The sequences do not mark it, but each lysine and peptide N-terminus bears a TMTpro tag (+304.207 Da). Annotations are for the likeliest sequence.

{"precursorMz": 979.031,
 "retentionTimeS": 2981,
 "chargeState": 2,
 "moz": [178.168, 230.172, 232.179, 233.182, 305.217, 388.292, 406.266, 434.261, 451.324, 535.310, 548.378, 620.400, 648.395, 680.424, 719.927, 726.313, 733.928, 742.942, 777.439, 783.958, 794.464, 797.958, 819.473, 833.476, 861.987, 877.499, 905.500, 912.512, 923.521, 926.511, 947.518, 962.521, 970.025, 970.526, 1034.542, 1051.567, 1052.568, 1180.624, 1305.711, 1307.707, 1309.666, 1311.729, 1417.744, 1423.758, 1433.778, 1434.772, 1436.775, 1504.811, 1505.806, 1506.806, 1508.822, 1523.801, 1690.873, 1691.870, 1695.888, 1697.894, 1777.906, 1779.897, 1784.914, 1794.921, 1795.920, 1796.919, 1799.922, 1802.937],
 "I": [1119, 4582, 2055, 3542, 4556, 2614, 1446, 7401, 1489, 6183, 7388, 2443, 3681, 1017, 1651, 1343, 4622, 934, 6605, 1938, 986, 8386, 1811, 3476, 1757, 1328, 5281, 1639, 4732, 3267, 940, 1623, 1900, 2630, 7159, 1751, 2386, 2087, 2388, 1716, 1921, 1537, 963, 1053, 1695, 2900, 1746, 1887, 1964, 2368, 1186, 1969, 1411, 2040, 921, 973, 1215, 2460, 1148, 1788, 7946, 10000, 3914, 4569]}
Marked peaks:
* 923.52 = y6
* 1052.57 = y7 +E
* 1180.62 = y8 +Q
* 1309.67 = y9 +E
* 1523.80 = y11 +TI
* 434.26 = b1 +E
* 535.31 = b2 +T
* 648.40 = b3 +I
* 777.44 = b4 +E
* 905.50 = b5 +Q
* 1034.54 = b6 +E
* 733.93 = b7(2+) +K
* 797.96 = b8(2+) +Q
* 833.48 = b9(2+) +A
* 861.99 = b10(2+) +G
* 926.51 = b11(2+) +E
* 406.27 = a1
* 620.40 = a3
* 877.50 = a5
* 970.03 = parent-H2O(2+)
* 970.53 = parent-NH3(2+)
* 305.22 = intact tag
First choice: ETIEQEKQAGES
ID confidence: confident
Next best: none close
Molecular formula: C70[13C]14H139N17[15N]4O31
Bond coverage: 11 of 11
Source protein: Thymosin beta-4 (Tmsb4x, P20065)
Precursor neutral mass: 1956.047 Da

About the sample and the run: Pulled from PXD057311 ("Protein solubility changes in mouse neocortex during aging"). The origin of the sample is Mus musculus. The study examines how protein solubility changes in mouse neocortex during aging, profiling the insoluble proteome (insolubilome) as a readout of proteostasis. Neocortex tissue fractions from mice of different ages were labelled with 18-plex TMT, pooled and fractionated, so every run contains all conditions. The sample: run type: fraction series; material: neocortex; fraction: basic pH fraction 30. Protein cleavage by trypsin. Mass spectrometer: Orbitrap Exploris 480. Fragmentation method: HCD.